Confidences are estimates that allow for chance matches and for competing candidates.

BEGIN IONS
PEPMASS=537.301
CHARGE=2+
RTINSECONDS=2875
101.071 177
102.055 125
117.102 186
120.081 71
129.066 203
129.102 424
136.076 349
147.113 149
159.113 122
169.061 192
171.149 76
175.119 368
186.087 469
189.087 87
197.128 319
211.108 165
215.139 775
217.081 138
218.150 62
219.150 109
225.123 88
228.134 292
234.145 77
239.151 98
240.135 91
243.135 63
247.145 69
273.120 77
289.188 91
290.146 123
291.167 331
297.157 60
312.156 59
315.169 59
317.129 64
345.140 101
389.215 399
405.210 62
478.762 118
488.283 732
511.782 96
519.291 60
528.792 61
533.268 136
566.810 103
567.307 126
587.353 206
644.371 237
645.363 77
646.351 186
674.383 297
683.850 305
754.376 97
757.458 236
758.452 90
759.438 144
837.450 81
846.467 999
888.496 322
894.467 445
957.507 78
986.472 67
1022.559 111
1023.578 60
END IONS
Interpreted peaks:
m/z 101.071: immonium Q
m/z 102.055: immonium E
m/z 175.119: y1
m/z 211.108: b2-NH3
m/z 228.134: b2
m/z 297.157: b3-H2O
m/z 315.169: b3
m/z 405.210: y3
m/z 478.762: y8-H2O++
m/z 528.792: p-NH3++
m/z 533.268: y4
m/z 646.351: y5
m/z 759.438: y6
m/z 846.467: y7
m/z 957.507: y8-NH3
Top candidate: VQSLLQTER, secure, 99%
Elemental formula: C45H80N14O16; Matched intensity: 25%; Cleavages seen: 6 of 8; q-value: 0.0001; Residues the ladder does not order: V1-Q2, T7-E8
Probably co-isolated: EISEQKGYSVVVDR (3+, m/z 536.94): b2 243.135, y2 290.146, y3 389.215, y4 488.283, y5 587.353, y6 674.383, y7 837.450, y8 894.467, y9 1022.559

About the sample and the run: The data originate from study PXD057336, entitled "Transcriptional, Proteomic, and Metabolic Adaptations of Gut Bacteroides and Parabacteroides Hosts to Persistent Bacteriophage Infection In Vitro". Digest: trypsin. Mass spectrometer: Orbitrap Exploris 480. Fragmentation method: HCD.